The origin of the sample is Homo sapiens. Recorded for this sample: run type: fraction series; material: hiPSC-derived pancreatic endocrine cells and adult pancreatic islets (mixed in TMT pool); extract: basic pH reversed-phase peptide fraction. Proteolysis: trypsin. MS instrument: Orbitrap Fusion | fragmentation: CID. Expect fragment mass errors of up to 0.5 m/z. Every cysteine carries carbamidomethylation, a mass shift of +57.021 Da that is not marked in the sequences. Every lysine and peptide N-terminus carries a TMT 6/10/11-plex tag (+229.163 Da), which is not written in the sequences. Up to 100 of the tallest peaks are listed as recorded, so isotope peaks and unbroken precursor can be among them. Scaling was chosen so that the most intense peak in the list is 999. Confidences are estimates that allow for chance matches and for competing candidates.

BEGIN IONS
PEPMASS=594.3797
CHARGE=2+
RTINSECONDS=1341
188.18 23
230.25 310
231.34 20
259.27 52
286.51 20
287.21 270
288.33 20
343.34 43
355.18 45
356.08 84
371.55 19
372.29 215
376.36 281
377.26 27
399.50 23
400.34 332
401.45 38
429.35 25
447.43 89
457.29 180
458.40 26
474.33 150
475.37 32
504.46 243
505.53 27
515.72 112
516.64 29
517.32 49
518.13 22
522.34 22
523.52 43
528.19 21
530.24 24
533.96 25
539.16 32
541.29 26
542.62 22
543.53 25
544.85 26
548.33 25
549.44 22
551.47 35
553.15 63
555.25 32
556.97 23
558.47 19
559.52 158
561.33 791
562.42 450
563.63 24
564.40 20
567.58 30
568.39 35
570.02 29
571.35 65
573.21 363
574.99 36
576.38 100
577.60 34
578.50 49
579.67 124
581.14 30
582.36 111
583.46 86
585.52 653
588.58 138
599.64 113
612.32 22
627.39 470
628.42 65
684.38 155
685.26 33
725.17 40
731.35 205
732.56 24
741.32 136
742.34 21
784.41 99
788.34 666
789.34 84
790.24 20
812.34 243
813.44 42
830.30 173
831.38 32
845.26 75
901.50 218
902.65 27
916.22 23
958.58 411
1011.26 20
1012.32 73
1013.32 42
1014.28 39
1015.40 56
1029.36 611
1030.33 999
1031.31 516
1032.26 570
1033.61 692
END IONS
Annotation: y3+ = 561.33, y5+ = 788.34, precursor-H2O++ = 585.52, b4+ = 627.39, b2+ = 400.34, y1+ = 376.36, b1+ = 287.21, y2+ = 504.46, b6+ = 812.34, y6+ = 901.50, a2+ = 372.29, b5+ = 684.38, y5+ 13C = 789.34, b4+ 13C = 628.42, a1+ = 259.27, b6+ 13C = 813.44, b2+ 13C = 401.45, b5+ 13C = 685.26, y6+ 13C = 902.65, y1+ 13C = 377.26, y2+ 13C = 505.53
Rank 1: GILNGQK (55%)